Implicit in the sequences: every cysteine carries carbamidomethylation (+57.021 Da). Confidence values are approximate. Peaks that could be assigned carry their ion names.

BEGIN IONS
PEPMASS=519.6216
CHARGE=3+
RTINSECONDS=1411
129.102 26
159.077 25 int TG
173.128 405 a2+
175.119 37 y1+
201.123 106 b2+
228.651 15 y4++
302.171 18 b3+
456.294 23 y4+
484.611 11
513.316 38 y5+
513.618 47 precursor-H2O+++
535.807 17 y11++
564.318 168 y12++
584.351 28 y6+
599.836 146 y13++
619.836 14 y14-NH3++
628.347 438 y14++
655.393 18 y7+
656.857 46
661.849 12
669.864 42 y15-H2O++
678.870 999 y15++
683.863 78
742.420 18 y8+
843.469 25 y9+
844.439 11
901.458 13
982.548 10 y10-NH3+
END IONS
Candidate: SLTGAGARTSAAGPLAR
Confidence: 0.99
Other candidates: none
Modifications: none; Calculated monoisotopic mass: 1555.8431 Da; Neutral mass: 1555.843 Da; Order not shown by the fragments: S1-L2, A7-R8, P14-A16

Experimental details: Sample details: run type: standard. Method used for fragmentation: HCD. Sample: chemically synthesised peptides.